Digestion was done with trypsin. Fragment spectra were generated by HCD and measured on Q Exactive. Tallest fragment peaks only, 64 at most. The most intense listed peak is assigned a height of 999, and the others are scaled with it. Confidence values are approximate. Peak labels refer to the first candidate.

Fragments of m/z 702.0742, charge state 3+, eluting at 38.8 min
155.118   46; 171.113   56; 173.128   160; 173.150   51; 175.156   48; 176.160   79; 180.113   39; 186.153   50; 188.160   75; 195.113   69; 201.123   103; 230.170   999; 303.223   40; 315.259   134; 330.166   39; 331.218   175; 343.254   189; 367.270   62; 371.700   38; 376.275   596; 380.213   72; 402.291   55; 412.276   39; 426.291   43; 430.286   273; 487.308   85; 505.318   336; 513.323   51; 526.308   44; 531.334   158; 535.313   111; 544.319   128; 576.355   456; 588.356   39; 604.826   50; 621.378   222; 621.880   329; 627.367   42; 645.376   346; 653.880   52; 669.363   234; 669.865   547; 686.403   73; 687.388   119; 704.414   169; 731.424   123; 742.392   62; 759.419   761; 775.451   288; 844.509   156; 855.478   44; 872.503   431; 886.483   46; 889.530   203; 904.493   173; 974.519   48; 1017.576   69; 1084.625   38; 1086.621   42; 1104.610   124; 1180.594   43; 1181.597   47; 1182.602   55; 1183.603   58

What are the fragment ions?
[(376.275, "y1"), (505.318, "y2"), (576.355, "y3"), (704.414, "y4"), (775.451, "y5"), (904.493, "y6"), (1017.576, "y7"), (1104.610, "y8"), (201.123, "b2"), (544.319, "b8^2"), (487.308, "y2-18"), (686.403, "y4-18"), (687.388, "y4-17"), (886.483, "y6-18"), (535.313, "b8-18^2"), (173.128, "a2"), (330.166, "internal-SLE"), (230.170, "cleaved tag")]

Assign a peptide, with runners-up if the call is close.
TVTNNLK[+229.1629]SLEAQAEK[+229.1629], probability 99%

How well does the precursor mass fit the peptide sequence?
theoretical_mz=702.0720; error=+3.2 ppm.

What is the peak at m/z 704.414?
At m/z 704.414: y4, corresponding to the last 4 residues (QAEK), charge 1+.

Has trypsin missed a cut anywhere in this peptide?
1 skipped, after K7.